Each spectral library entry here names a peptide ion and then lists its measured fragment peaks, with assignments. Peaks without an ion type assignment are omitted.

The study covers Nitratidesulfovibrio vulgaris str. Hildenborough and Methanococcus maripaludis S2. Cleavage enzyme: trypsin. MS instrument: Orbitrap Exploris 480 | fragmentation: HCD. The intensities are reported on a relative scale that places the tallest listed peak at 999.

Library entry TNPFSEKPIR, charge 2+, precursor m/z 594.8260
> 102.055 30 "imm(E)",
> 175.120 62 "y1",
> 188.103 31 "a2",
> 199.072 30 "b2-17",
> 216.098 197 "b2",
> 217.134 106 "int. PF-28",
> 245.128 61 "int. PF",
> 332.163 31 "int. PFS",
> 385.257 118 "y3",
> 438.754 63 "y7^2",
> 478.272 82 "y8-18^2",
> 487.278 999 "y8^2",
> 513.351 95 "y4",
> 535.786 51 "y9-17^2",
> 544.302 73 "y9^2",
> 586.313 57 "precursor-17^2",
> 642.396 65 "y5",
> 729.427 313 "y6",
> 876.497 158 "y7",
> 973.549 532 "y8"
ID confidence: firm, 99%

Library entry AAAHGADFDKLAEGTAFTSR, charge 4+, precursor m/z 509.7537
> 102.056 60 "imm(E)",
> 110.072 97 "imm(H)",
> 115.087 85 "a2",
> 120.081 861 "imm(F)",
> 141.067 59 "int. GT-18",
> 143.082 79 "b2",
> 157.134 45 "int. LA-28",
> 158.093 48 "y1-17",
> 159.077 60 "int. GT",
> 173.094 42 "int. TA",
> 175.120 138 "y1",
> 185.129 66 "int. LA",
> 187.072 54 "int. AD",
> 201.088 51 "int. AE",
> 209.105 49 "int. AH",
> 245.127 74 "y2-17",
> 255.638 138 "y4^2",
> 262.152 243 "y2",
> 282.152 59 "y5-18^2",
> 323.182 92 "a4",
> 345.189 41 "y3-18",
> 351.179 130 "b4",
> 363.200 999 "y3",
> 408.202 60 "b5",
> 479.240 102 "b6",
> 492.261 143 "y4-18",
> 540.265 43 "b11-18^2",
> 549.272 86 "b11^2",
> 563.291 48 "y5-18",
> 581.307 448 "y5",
> 584.793 117 "b12^2",
> 594.267 168 "b7",
> 649.313 70 "b13^2",
> 677.825 63 "b14^2",
> 719.345 148 "b15-18^2",
> 721.372 51 "y7-18",
> 741.338 108 "b8",
> 754.865 62 "b16-18^2",
> 763.867 43 "b16^2",
> 856.360 251 "b9",
> 984.455 54 "b10"
ID confidence: firm, 99%

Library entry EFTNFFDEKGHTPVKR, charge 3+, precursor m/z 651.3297
> 102.055 95 "a1",
> 110.072 102 "imm(H)",
> 120.081 374 "imm(F)",
> 175.119 268 "y1",
> 216.098 206 "int. TN",
> 249.124 750 "a2",
> 259.109 137 "b2-18",
> 277.119 156 "b2",
> 360.156 154 "b3-18",
> 363.169 74 "int. FTN",
> 388.733 57 "y7-18^2",
> 461.784 135 "y8^2",
> 474.198 129 "b4-18",
> 499.337 599 "y4",
> 517.301 97 "y9-18^2",
> 526.306 217 "y9^2",
> 559.290 78 "y14^3",
> 574.817 85 "y10-18^2",
> 583.818 347 "y10^2",
> 600.383 237 "y5",
> 621.269 142 "b5-18",
> 645.327 371 "precursor-18^3",
> 648.349 175 "y11-18^2",
> 657.353 995 "y11^2",
> 721.882 141 "y12-18^2",
> 730.888 722 "y12^2",
> 737.444 119 "y6",
> 778.910 79 "y13-18^2",
> 779.400 273 "y13-17^2",
> 787.909 564 "y13^2",
> 794.466 383 "y7",
> 829.431 124 "y14-18^2",
> 829.924 218 "y14-17^2",
> 838.434 999 "y14^2",
> 922.565 98 "y8",
> 1051.612 66 "y9"
ID confidence: firm, 99%

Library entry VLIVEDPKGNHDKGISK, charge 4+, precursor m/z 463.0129
> 129.103 332 "y1-18",
> 130.087 66 "y1-17",
> 147.114 90 "y1",
> 185.166 951 "a2",
> 199.181 225 "int. LI-28",
> 201.124 39 "int. IS",
> 213.161 409 "b2",
> 216.135 35 "y2-18",
> 226.156 71 "int. PK",
> 227.177 96 "int. LI",
> 229.119 44 "int. VE",
> 234.146 122 "y2",
> 326.246 70 "b3",
> 344.149 67 "int. VED",
> 394.221 209 "y11^3",
> 404.252 83 "y4",
> 457.234 46 "int. IVED",
> 478.255 71 "y9^2",
> 508.599 185 "y14^3",
> 532.352 104 "y5",
> 542.301 150 "y10^2",
> 546.294 96 "y15^3",
> 581.823 130 "y11-18^2",
> 582.317 179 "y11-17^2",
> 590.828 999 "y11^2",
> 639.826 44 "y12-17^2",
> 648.343 162 "y12^2",
> 649.313 76 "int. PKGNHD",
> 703.855 236 "y13-18^2",
> 712.864 454 "y13^2",
> 753.394 59 "y14-18^2",
> 753.893 80 "y14-18^2 isotope",
> 762.398 568 "y14^2",
> 818.945 60 "y15^2",
> 955.499 112 "y9"
ID confidence: firm, 99%

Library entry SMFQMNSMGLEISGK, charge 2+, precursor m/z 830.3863
> 101.071 118 "imm(Q)",
> 120.081 853 "imm(F)",
> 129.103 125 "y1-18",
> 147.113 94 "y1",
> 191.086 490 "a2",
> 204.135 209 "y2",
> 219.081 543 "b2",
> 276.135 741 "int. FQ",
> 291.168 647 "y3",
> 366.150 265 "b3",
> 404.252 365 "y4",
> 407.176 117 "int. MFQ",
> 494.209 196 "b4",
> 533.295 348 "y5",
> 625.247 91 "b5",
> 638.807 201 "y12-18^2",
> 646.384 108 "y6",
> 703.402 671 "y7",
> 834.441 383 "y8",
> 921.477 520 "y9",
> 1018.494 114 "y10-17",
> 1035.520 896 "y10",
> 1148.553 63 "y11-18",
> 1149.536 144 "y11-17",
> 1166.560 999 "y11",
> 1277.592 248 "y12-17",
> 1294.619 228 "y12",
> 1441.683 138 "y13"
ID confidence: firm, 99%